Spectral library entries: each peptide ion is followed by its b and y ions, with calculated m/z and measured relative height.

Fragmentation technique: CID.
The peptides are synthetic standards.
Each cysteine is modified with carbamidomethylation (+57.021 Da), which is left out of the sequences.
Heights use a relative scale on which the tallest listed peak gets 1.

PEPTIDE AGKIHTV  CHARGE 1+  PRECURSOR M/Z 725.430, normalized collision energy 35
257.161 ... 0.01 <b3>, 356.193 ... 0.49 <y3>, 370.245 ... 0.08 <b4>, 469.277 ... 0.13 <y4>
507.304 ... 1.00 <b5>, 597.372 ... 0.09 <y5>, 608.352 ... 0.85 <b6>, 654.393 ... 0.02 <y6>

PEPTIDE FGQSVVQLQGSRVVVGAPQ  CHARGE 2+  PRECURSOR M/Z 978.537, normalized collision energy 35
315.166 ... 0.04 <y3>, 372.188 ... 0.23 <y4>, 471.256 ... 0.23 <y5>, 570.325 ... 0.07 <y6>
605.849 ... 0.01 <y12++>, 618.325 ... 0.02 <b6>, 644.344 ... 0.05 <b12++>, 669.393 ... 0.05 <y7>
693.878 ... 0.10 <b13++>, 719.412 ... 0.04 <y14++>, 743.412 ... 0.14 <b14++>, 746.383 ... 0.03 <b7>
792.946 ... 0.16 <b15++>, 812.462 ... 0.05 <y16++>, 821.457 ... 0.21 <b16++>, 825.494 ... 0.09 <y8>
856.976 ... 0.86 <b17++>, 859.467 ... 0.09 <b8>, 876.492 ... 0.02 <y17++>, 905.502 ... 0.20 <b18++>
912.526 ... 0.06 <y9>, 969.548 ... 0.16 <y10>, 987.526 ... 0.03 <b9>, 1044.547 ... 0.02 <b10>
1097.606 ... 0.10 <y11>, 1131.579 ... 0.03 <b11>, 1210.690 ... 0.06 <y12>, 1287.680 ... 0.13 <b12>
1338.749 ... 0.07 <y13>, 1386.749 ... 0.15 <b13>, 1437.817 ... 0.05 <y14>, 1485.817 ... 0.47 <b14>
1584.886 ... 0.97 <b15>, 1641.907 ... 0.11 <b16>, 1712.944 ... 1.00 <b17>

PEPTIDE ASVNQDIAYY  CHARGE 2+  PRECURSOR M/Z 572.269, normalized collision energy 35
182.081 ... 0.33 <y1>, 345.145 ... 0.41 <y2>, 372.188 ... 0.03 <b4>, 416.182 ... 0.30 <y3>
500.246 ... 0.22 <b5>, 529.266 ... 0.08 <y4>, 615.273 ... 0.08 <b6>, 644.293 ... 0.23 <y5>
728.357 ... 0.29 <b7>, 772.351 ... 0.02 <y6>, 799.394 ... 0.42 <b8>, 886.394 ... 0.04 <y7>
962.458 ... 1.00 <b9>

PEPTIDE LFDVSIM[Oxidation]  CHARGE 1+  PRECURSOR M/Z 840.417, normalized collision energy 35
261.160 ... 0.03 <b2>, 279.137 ... 0.26 <y2>, 366.169 ... 0.46 <y3>, 376.187 ... 0.26 <b3>
465.238 ... 0.14 <y4>, 475.255 ... 0.17 <b4>, 562.287 ... 0.32 <b5>, 580.265 ... 0.12 <y5>
675.371 ... 1.00 <b6>, 727.333 ... 0.02 <y6>

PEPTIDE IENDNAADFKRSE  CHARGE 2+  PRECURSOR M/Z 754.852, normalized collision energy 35
243.134 ... 0.07 <b2>, 357.177 ... 0.02 <b3>, 391.194 ... 0.26 <y3>, 426.714 ... 0.02 <y7++>
462.233 ... 0.02 <y8++>, 472.204 ... 0.14 <b4>, 519.289 ... 0.40 <y4>, 559.759 ... 0.01 <b10++>
576.768 ... 0.05 <y10++>, 586.247 ... 0.04 <b5>, 633.789 ... 1.00 <y11++>, 637.810 ... 0.10 <b11++>
657.284 ... 0.08 <b6>, 666.357 ... 0.76 <y5>, 681.326 ... 0.21 <b12++>, 698.310 ... 0.28 <y12++>
728.321 ... 0.10 <b7>, 781.384 ... 0.31 <y6>, 843.348 ... 0.18 <b8>, 852.421 ... 0.38 <y7>
923.458 ... 0.21 <y8>, 990.416 ... 0.04 <b9>, 1037.501 ... 0.44 <y9>, 1118.511 ... 0.04 <b10>
1152.528 ... 0.07 <y10>, 1266.571 ... 0.11 <y11>

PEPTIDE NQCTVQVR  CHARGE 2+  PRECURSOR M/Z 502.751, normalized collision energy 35
175.119 ... 0.10 <y1>, 243.109 ... 0.37 <b2>, 274.187 ... 0.17 <y2>, 381.700 ... 0.03 <y6++>
402.246 ... 0.37 <y3>, 403.139 ... 0.19 <b3>, 445.729 ... 0.17 <y7++>, 602.362 ... 0.29 <y5>
603.255 ... 0.13 <b5>, 731.314 ... 0.03 <b6>, 762.393 ... 1.00 <y6>, 830.383 ... 0.07 <b7>

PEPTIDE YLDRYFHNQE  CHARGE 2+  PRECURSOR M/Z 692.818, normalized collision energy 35
276.119 ... 0.04 <y2>, 277.155 ... 0.02 <b2>, 337.648 ... 0.03 <y5++>, 356.177 ... 0.05 <b5++>
390.162 ... 0.12 <y3>, 392.182 ... 0.03 <b3>, 497.230 ... 0.08 <y7++>, 498.240 ... 0.13 <b7++>
527.221 ... 0.24 <y4>, 548.283 ... 0.06 <b4>, 554.744 ... 0.05 <y8++>, 555.262 ... 0.45 <b8++>
611.286 ... 0.11 <y9++>, 619.291 ... 1.00 <b9++>, 674.289 ... 0.37 <y5>, 711.346 ... 0.09 <b5>
837.353 ... 0.04 <y6>, 858.414 ... 0.39 <b6>, 993.454 ... 0.04 <y7>, 995.473 ... 0.67 <b7>
1108.481 ... 0.05 <y8>, 1109.516 ... 0.22 <b8>

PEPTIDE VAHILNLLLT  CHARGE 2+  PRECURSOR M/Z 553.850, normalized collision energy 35
233.150 ... 0.08 <y2>, 346.234 ... 0.01 <y3>, 421.256 ... 0.01 <b4>, 437.779 ... 0.20 <b8++>
459.318 ... 0.02 <y4>, 494.321 ... 1.00 <b9++>, 534.340 ... 0.02 <b5>, 648.383 ... 0.03 <b6>
761.467 ... 0.09 <b7>, 874.551 ... 0.48 <b8>, 987.635 ... 0.08 <b9>

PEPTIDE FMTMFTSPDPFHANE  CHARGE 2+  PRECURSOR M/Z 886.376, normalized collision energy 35
279.116 ... 0.03 <b2>, 333.140 ... 0.03 <y3>, 380.164 ... 0.09 <b3>, 415.177 ... 0.01 <y7++>
470.199 ... 0.08 <y4>, 511.204 ... 0.07 <b4>, 557.744 ... 0.01 <y10++>, 617.268 ... 0.01 <y5>
631.278 ... 0.04 <y11++>, 658.273 ... 0.09 <b5>, 696.798 ... 0.05 <y12++>, 714.321 ... 0.51 <y6>
720.310 ... 0.02 <b12++>, 747.322 ... 0.29 <y13++>, 755.828 ... 0.07 <b13++>, 759.320 ... 0.16 <b6>
812.850 ... 0.68 <b14++>, 829.348 ... 0.28 <y7>, 846.352 ... 0.26 <b7>, 926.400 ... 1.00 <y8>
943.405 ... 0.02 <b8>, 1013.432 ... 0.79 <y9>, 1058.432 ... 0.26 <b9>, 1114.480 ... 0.62 <y10>
1155.485 ... 0.02 <b10>, 1261.548 ... 0.30 <y11>, 1302.553 ... 0.04 <b11>, 1392.589 ... 0.11 <y12>
1439.612 ... 0.04 <b12>, 1493.637 ... 0.10 <y13>, 1510.649 ... 0.04 <b13>

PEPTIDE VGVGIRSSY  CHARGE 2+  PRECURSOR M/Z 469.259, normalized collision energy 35
157.097 ... 0.06 <b2>, 182.081 ... 0.11 <y1>, 256.166 ... 0.15 <b3>, 256.627 ... 0.01 <y4++>
269.113 ... 0.03 <y2>, 313.187 ... 0.06 <b4>, 356.145 ... 0.04 <y3>, 378.722 ... 0.07 <b8++>
391.214 ... 0.61 <y7++>, 419.725 ... 0.05 <y8++>, 426.271 ... 0.13 <b5>, 512.246 ... 0.29 <y4>
582.372 ... 0.09 <b6>, 625.330 ... 0.18 <y5>, 669.404 ... 0.04 <b7>, 682.352 ... 1.00 <y6>
756.436 ... 0.20 <b8>, 781.420 ... 0.22 <y7>, 838.442 ... 0.21 <y8>